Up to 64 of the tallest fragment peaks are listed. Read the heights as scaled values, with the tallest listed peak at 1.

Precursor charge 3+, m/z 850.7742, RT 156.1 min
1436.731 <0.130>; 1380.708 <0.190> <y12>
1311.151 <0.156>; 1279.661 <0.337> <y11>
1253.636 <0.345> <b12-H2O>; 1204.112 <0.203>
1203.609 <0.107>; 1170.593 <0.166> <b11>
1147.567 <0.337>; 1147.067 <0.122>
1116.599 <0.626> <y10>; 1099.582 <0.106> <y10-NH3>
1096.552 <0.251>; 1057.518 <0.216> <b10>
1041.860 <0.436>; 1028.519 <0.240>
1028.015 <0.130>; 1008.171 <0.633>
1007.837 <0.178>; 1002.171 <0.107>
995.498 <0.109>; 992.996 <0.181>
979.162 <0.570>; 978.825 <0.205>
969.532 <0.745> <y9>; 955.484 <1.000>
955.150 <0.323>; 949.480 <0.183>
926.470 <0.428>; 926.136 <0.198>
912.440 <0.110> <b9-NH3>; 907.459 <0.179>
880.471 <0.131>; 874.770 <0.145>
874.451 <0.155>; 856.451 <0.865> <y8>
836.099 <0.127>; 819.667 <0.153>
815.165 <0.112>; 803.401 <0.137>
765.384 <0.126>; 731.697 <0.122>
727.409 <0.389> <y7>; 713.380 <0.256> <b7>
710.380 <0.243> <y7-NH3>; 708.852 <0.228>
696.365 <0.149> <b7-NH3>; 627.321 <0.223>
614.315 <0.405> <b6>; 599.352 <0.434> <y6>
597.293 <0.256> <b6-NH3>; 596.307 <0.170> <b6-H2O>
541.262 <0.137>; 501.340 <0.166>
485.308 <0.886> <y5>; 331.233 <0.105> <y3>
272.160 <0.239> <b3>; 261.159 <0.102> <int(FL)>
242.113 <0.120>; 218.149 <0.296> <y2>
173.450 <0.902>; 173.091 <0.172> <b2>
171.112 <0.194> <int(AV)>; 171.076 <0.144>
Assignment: TAVDNIVSEQLTYFLEQNPGIAK
Estimated confidence: 99%
Modifications: none
Molecular formula: C114H180N28O38
Theoretical neutral mass: 2549.3013 Da
Share of listed intensity explained: 46%
Species: Enterocloster citroniae
Observed mass: 2549.301 Da

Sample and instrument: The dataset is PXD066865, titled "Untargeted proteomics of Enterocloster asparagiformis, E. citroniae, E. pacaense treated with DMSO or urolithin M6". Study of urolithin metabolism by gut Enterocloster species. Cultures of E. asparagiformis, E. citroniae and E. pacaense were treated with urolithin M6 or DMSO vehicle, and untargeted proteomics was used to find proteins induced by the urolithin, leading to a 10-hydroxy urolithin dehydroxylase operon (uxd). Sample conditions: material: cell lysate; treatment: vehicle (DMSO); time: 4 h. The proteins underwent trypsin digestion. The measurements were made on Orbitrap Fusion.